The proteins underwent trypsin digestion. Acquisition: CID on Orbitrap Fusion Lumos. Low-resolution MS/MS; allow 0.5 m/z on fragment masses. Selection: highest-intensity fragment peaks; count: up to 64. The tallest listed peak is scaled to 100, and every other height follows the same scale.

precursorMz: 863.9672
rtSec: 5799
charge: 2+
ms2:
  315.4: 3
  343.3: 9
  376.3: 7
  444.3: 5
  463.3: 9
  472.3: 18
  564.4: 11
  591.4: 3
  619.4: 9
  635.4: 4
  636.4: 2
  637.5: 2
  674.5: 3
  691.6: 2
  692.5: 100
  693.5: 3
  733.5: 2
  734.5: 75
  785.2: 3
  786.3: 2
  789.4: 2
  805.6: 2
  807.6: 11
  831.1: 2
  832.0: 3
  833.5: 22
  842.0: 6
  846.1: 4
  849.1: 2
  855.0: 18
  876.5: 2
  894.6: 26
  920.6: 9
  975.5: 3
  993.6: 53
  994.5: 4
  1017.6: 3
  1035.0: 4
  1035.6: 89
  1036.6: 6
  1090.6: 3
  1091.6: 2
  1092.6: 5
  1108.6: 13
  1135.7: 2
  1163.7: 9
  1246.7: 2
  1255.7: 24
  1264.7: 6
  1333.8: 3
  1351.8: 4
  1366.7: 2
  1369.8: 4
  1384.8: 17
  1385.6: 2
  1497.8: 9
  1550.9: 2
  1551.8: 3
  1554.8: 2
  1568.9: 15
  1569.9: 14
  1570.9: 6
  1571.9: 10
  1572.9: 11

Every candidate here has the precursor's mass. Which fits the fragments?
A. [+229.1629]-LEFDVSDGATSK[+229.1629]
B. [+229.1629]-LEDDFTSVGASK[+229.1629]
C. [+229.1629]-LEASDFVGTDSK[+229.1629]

A - [+229.1629]-LEFDVSDGATSK[+229.1629]. Matches (b and y ions) = 22 for A, 11 for B and 9 for C.

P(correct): 99%
Peak annotations: 315.4 = a1, 343.3 = b1, 376.3 = y1, 444.3 = a2, 463.3 = y2, 472.3 = b2, 564.4 = y3, 591.4 = a3, 619.4 = b3, 635.4 = y4, 636.4 = y4 M+1, 674.5 = y5-H2O, 692.5 = y5, 693.5 = y5 M+1, 734.5 = b4, 789.4 = y6-H2O, 807.6 = y6, 833.5 = b5, 855.0 = prec-H2O 2+, 876.5 = y7-H2O, 894.6 = y7, 920.6 = b6, 975.5 = y8-H2O, 993.6 = y8, 994.5 = y8 M+1, 1017.6 = b7-H2O, 1035.6 = b7, 1036.6 = b7 M+1, 1090.6 = y9-H2O, 1092.6 = b8, 1108.6 = y9, 1163.7 = b9, 1246.7 = b10-H2O, 1255.7 = y10, 1264.7 = b10, 1333.8 = b11-H2O, 1351.8 = b11, 1366.7 = y11-H2O, 1384.8 = y11, 1385.6 = y11 M+1